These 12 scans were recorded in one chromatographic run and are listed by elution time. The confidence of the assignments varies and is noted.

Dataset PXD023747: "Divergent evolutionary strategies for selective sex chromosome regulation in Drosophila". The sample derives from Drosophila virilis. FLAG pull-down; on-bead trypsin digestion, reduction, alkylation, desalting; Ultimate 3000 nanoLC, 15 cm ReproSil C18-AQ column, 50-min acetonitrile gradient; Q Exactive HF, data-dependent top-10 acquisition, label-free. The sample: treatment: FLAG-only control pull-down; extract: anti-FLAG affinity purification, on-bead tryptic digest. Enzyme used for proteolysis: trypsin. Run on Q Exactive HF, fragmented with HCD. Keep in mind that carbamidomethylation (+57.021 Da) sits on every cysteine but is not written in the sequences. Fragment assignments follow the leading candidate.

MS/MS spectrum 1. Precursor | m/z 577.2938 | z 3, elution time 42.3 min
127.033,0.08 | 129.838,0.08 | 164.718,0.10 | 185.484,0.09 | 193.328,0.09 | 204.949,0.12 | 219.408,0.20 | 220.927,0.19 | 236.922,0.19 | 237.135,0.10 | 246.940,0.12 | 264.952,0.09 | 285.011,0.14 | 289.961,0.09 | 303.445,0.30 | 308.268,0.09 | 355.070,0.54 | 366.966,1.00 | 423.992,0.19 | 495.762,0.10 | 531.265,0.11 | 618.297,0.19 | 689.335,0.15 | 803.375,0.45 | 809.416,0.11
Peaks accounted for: 531.265 y4; 618.297 y5 +S; 689.335 y6 +A; 803.375 y7 +N; 237.135 b2 +HV; 809.416 b8-H2O
Peptide: HVLSTTTSVNASNNQR at M+1, probability 90%
Mods: none
Calculated mass: 1727.8551 Da
Intensity explained: 23%
Bond coverage: 5 of 15
Taxon: Drosophila virilis
Precursor neutral mass: 1728.860 Da (M+1 peak)
Order not fixed by the main ion series: H1-V2, L3-V9, N13-R16

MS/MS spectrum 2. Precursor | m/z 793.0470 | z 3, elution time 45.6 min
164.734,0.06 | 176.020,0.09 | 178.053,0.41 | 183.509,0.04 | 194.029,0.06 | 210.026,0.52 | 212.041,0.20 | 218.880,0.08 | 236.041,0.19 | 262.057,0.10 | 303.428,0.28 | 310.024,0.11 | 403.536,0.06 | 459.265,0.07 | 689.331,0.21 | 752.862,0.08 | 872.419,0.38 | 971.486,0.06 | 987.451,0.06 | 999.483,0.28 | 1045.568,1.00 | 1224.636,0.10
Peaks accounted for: 459.265 y4; 872.419 y8; 987.451 y9 +D; 689.331 y13²⁺; 999.483 b11; 752.862 b16²⁺; 971.486 a11
Peptide: RVLGGGDGSAEPGVHDPNSDGVQR at M+1, probability 60%
Precursor neutral mass: 2376.119 Da (M+1 peak)

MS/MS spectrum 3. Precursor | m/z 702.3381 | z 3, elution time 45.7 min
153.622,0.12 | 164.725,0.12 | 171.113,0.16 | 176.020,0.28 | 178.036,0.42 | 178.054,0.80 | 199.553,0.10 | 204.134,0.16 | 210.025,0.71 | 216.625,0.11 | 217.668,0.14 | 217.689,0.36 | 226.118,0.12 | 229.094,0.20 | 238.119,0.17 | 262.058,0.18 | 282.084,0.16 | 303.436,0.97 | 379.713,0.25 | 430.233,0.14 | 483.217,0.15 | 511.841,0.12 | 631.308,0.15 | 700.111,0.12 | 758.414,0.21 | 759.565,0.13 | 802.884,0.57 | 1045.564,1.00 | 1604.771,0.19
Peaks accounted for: 204.134 y2 +GK; 430.233 y4 +PE; 631.308 y6 +NS; 1604.771 y14; 802.884 y14²⁺; 171.113 b2 +AV; 483.217 b5-NH3
Peptide: AVNNTPQQEFDTKNSPEGK at M+1, probability 90%
Mods: none
Calculated mass: 2102.9869 Da
Intensity explained: 18%
Bond coverage: 5 of 18
Precursor neutral mass: 2103.992 Da (M+1 peak)
Order not fixed by the main ion series: A1-V2, N3-T5, P6-K13, N14-S15, P16-E17, G18-K19

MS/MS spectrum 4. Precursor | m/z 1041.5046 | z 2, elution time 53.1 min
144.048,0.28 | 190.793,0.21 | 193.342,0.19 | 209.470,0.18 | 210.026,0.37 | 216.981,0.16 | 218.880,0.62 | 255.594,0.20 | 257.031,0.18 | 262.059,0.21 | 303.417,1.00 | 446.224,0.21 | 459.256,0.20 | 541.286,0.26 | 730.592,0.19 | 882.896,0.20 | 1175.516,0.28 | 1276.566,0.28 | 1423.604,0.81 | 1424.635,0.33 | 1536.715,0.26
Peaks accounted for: 541.286 y4; 1175.516 y9; 1276.566 y10 +T; 1423.604 y11 +F; 1536.715 y12 +I; 882.896 y14²⁺ +EV; 446.224 b4
Peptide: TKSEVIFTFNEEDHTQR at M+1, probability 90%
Mods: none
Calculated mass: 2079.9861 Da
Intensity explained: 35%
Bond coverage: 7 of 16
Taxon: Drosophila virilis
Precursor neutral mass: 2080.995 Da (M+1 peak)
Order not fixed by the main ion series: T1-S3, F9-D13, H14-R17

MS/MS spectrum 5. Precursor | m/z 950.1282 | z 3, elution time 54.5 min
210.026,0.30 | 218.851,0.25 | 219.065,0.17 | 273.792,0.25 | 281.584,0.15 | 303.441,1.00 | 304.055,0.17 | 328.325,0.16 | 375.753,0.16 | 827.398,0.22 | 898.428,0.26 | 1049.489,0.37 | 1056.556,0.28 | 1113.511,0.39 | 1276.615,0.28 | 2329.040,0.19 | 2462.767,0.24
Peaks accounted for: 827.398 y7; 898.428 y8 +A; 1113.511 y10 +SQ; 1056.556 b10
Peptide: GKKTEGNDLIINCQYSQATFSTSER at M+1, probability 60%
Precursor neutral mass: 2847.363 Da (M+1 peak)

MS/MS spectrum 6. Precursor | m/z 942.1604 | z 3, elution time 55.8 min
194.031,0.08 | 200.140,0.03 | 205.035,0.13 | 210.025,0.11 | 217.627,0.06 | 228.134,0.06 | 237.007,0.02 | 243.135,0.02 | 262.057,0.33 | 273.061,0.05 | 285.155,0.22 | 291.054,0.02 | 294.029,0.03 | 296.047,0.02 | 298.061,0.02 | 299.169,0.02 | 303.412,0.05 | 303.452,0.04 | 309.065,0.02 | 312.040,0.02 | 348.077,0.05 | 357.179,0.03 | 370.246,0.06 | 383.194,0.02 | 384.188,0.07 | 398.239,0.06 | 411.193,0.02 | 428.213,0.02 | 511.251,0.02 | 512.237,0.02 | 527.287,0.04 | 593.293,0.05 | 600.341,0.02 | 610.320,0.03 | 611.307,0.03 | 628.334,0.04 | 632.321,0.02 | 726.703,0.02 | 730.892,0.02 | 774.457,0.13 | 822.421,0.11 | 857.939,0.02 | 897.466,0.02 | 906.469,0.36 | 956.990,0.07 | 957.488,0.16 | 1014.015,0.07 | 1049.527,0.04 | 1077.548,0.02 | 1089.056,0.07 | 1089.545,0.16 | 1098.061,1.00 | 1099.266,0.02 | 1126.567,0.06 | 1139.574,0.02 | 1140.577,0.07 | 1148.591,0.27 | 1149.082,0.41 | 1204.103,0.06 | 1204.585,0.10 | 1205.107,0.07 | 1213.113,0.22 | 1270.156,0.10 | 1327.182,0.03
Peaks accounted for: 774.457 y7; 632.321 y12²⁺; 822.421 y16²⁺; 857.939 y17²⁺ +A; 906.469 y18²⁺ +P; 956.990 y19²⁺ +T; 1014.015 y20²⁺ +N; 1049.527 y21²⁺ +A; 1098.061 y22²⁺ +P; 1148.591 y23²⁺ +T; 1213.113 y24²⁺ +E; 285.155 b3 +VAN; 398.239 b4 +L; 527.287 b5 +E; 628.334 b6 +T; 897.466 y18-H2O²⁺; 1089.056 y22-H2O²⁺; 1089.545 y22-NH3²⁺; 1139.574 y23-H2O²⁺; 1204.103 y24-H2O²⁺; 1204.585 y24-NH3²⁺; 610.320 b6-H2O; 611.307 b6-NH3; 370.246 a4; 600.341 a6; 200.140 int NL-CO; 228.134 int NL; 243.135 int LE; 357.179 int NLE; 384.188 int TPAN; 428.213 int ANLE; 957.488 y19²⁺ iso1
Peptide: VANLETPANTPAPSPVGSTEDLSSGVRR at M+2, probability 90%
Mods: none
Calculated mass: 2821.4206 Da
Intensity explained: 64%
Bond coverage: 12 of 27
Taxon: Drosophila virilis
Precursor neutral mass: 2823.459 Da (M+2 peak)
Order not fixed by the main ion series: V1-N3, P13-V16, G17-D21, L22-R28

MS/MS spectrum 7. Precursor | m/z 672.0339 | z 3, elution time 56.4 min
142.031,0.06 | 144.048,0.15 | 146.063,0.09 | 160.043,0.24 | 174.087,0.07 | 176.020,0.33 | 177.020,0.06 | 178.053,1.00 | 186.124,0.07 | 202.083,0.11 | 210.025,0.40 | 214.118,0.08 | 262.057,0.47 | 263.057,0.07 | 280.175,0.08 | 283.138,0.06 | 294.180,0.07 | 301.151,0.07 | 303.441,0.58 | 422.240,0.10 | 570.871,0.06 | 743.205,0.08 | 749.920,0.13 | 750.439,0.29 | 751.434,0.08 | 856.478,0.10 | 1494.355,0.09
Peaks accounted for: 294.180 y2 +FK; 422.240 y4 +GA; 750.439 y7 +SKL; 749.920 y13²⁺; 856.478 y15²⁺ +NV; 202.083 b2 +NS; 301.151 b3 +V; 283.138 b3-H2O; 174.087 a2
Peptide: NSVNVYKNETLSKLGAFK at M+2, probability 90%
Mods: none
Calculated mass: 2011.0738 Da
Intensity explained: 20%
Bond coverage: 6 of 17
Taxon: Drosophila virilis
Precursor neutral mass: 2013.080 Da (M+2 peak)
Order not fixed by the main ion series: N1-S2, N4-V5, Y6-L11, S12-L14, G15-A16, F17-K18

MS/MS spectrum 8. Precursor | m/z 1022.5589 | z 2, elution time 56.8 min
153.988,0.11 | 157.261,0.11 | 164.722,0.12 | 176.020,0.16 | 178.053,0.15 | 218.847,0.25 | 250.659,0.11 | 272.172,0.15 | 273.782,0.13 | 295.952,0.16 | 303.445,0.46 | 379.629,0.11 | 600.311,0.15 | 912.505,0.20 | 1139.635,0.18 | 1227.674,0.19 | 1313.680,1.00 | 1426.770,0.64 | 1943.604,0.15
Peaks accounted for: 272.172 y2 +PR; 912.505 y9; 1139.635 y12 +GAV; 1313.680 y14 +SS; 1426.770 y15 +L; 600.311 b5-NH3
Peptide: KFNNLLSSGAVTVTGPGQPR at M+1, probability 90%
Mods: none
Calculated mass: 2042.0909 Da
Intensity explained: 51%
Bond coverage: 5 of 19
Taxon: Drosophila virilis
Precursor neutral mass: 2043.103 Da (M+1 peak)
Order not fixed by the main ion series: K1-L5, G9-V11, T12-Q18, P19-R20

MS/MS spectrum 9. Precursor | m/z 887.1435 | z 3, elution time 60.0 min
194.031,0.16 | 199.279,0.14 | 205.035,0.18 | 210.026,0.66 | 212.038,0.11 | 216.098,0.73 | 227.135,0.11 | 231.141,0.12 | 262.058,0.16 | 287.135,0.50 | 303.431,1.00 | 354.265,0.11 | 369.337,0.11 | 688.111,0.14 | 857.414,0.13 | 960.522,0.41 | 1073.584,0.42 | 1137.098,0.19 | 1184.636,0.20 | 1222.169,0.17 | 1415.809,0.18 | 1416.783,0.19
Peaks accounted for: 960.522 y8; 1073.584 y9 +L; 1415.809 y12 +TLQ; 1137.098 y20²⁺; 1222.169 y22²⁺ +AV; 216.098 b2 +SQ; 287.135 b3 +A; 1184.636 y10-NH3
Peptide: SQAVDSN[Deamidated]KLEGLTLQLNQNLDTKK at M+1, probability 40%; SQAVDSNKLEGLTLQLNQNLDTKK at M+2, probability 40%; SQAVDSNKLEGLTLQ[Deamidated]LNQNLDTKK at M+1, probability 10%
Deamidation and a 13C precursor both add about 1 Da.
Taxon: Drosophila virilis
Precursor neutral mass: 2658.409 Da (M+1 peak)

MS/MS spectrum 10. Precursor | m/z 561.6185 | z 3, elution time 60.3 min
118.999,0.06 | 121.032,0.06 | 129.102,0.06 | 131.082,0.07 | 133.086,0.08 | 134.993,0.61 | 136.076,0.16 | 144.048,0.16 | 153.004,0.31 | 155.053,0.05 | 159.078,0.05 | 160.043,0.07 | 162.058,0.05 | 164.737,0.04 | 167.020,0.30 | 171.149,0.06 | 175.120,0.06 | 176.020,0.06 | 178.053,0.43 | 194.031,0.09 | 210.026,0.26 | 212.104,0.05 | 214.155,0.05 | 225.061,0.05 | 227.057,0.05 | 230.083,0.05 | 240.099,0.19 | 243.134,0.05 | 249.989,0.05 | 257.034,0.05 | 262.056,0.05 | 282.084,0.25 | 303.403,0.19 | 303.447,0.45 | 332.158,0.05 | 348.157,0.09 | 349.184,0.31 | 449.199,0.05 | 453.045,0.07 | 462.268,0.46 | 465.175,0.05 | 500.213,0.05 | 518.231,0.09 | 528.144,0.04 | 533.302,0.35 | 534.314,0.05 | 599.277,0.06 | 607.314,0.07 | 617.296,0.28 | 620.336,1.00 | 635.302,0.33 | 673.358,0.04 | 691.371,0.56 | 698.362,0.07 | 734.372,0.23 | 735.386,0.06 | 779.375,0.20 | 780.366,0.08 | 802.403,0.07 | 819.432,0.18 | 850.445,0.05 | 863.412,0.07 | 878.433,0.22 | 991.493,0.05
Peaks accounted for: 175.120 y1 +R; 349.184 y3 +SS; 462.268 y4 +L; 533.302 y5 +A; 620.336 y6 +S; 691.371 y7 +A; 819.432 y8 +Q; 348.157 b3 +SPY; 635.302 b6 +STV; 734.372 b7 +V; 863.412 b8 +E; 332.158 y3-NH3; 673.358 y7-H2O; 802.403 y8-NH3; 518.231 b5-H2O; 617.296 b6-H2O; 131.082 int AS-CO; 159.078 int AS; 136.076 Imm-Y
Peptide: SPYSTVVEQASALSSR at M+1, probability 99%
Mods: none
Calculated mass: 1680.8319 Da
Intensity explained: 45%
Bond coverage: 10 of 15
Taxon: Drosophila virilis
Precursor neutral mass: 1681.834 Da (M+1 peak)
Order not fixed by the main ion series: S1-Y3, S4-V6

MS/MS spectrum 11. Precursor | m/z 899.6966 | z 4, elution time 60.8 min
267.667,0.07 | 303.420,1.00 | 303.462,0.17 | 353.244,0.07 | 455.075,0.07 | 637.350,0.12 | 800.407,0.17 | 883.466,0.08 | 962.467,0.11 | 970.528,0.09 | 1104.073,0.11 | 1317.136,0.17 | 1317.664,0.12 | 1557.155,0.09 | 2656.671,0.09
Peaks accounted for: 637.350 y6; 800.407 y7 +Y; 970.528 y9 +AV; 962.467 b8
Peptide: CKLGVFEQPDGSAYMEQGNTKVLAAVYGPHQAK at M+2, probability 50%; CKLGVFEQPDGSAYMEQGN[Deamidated]TKVLAAVYGPHQAK at M+1, probability 10%
Deamidation and a 13C precursor both add about 1 Da.
Precursor neutral mass: 3594.757 Da (M+2 peak)

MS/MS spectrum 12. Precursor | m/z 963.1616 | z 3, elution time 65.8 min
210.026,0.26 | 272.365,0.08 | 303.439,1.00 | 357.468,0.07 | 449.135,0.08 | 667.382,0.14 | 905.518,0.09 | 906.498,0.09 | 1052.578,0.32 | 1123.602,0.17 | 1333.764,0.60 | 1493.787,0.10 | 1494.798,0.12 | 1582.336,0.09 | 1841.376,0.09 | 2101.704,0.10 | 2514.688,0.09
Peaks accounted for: 905.518 y8; 1052.578 y9 +F; 1123.602 y10 +A; 1333.764 y12 +PI; 667.382 y12²⁺; 1493.787 y13 +C; 1494.798 y13 iso1
Peptide: ASDTLKTFQCQLCPIAFATEKTLSR at M+1, probability 60%
Precursor neutral mass: 2886.463 Da (M+1 peak)